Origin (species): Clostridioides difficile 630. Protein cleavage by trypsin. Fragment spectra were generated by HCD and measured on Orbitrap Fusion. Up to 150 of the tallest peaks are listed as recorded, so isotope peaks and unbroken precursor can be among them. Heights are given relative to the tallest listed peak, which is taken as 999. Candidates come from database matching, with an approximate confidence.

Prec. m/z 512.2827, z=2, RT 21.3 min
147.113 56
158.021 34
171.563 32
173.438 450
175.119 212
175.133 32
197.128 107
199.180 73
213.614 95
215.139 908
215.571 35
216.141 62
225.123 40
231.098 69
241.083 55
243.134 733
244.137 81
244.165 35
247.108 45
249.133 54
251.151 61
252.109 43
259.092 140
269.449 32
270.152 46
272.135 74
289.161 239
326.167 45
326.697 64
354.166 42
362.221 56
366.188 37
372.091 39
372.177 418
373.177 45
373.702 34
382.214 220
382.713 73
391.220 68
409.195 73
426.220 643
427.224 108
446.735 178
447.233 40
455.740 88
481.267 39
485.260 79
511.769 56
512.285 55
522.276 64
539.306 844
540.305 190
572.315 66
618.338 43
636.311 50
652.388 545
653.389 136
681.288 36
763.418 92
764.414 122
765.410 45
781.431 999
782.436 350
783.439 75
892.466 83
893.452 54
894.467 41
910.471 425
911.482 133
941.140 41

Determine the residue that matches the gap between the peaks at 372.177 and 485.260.
They sit 113.083 apart, and that matches leucine or isoleucine (L/I) (residue mass 113.084).

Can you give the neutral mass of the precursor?
The value is 1022.551 Da, the product of (m/z − 1.00728) and 2.

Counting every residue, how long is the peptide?
Length: 8 residues.

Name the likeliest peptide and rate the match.
1) LEEILHNR, probability 99%

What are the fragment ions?
175.119 y_1, 289.161 y_2, 426.220 y_3, 539.306 y_4, 270.152 y_4²⁺, 652.388 y_5, 326.697 y_5²⁺, 781.431 y_6, 391.220 y_6²⁺, 910.471 y_7, 455.740 y_7²⁺, 243.134 b_2, 372.177 b_3, 485.260 b_4, 272.135 y_2-NH3, 409.195 y_3-NH3, 522.276 y_4-NH3, 763.418 y_6-H2O, 382.214 y_6-H2O²⁺, 892.466 y_7-H2O, 893.452 y_7-NH3, 446.735 y_7-H2O²⁺, 225.123 b_2-H2O, 354.166 b_3-H2O, 215.139 a_2, 512.285 precursor²⁺, 231.098 EE-CO internal, 241.083 EE-H2O internal, 251.151 LH internal, 252.109 HN internal, 259.092 EE internal, 216.141 a_2 iso1, 244.137 b_2 iso1, 373.177 b_3 iso1, 382.713 y_6-H2O²⁺ iso1, 427.224 y_3 iso1, 447.233 y_7-H2O²⁺ iso1, 540.305 y_4 iso1, 653.389 y_5 iso1, 782.436 y_6 iso1, 783.439 y_6 iso2, 911.482 y_7 iso1

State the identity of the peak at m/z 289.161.
m/z 289.161 represents y_2, namely the last 2 residues (NR), charge 1+.

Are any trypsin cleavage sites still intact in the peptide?
None present.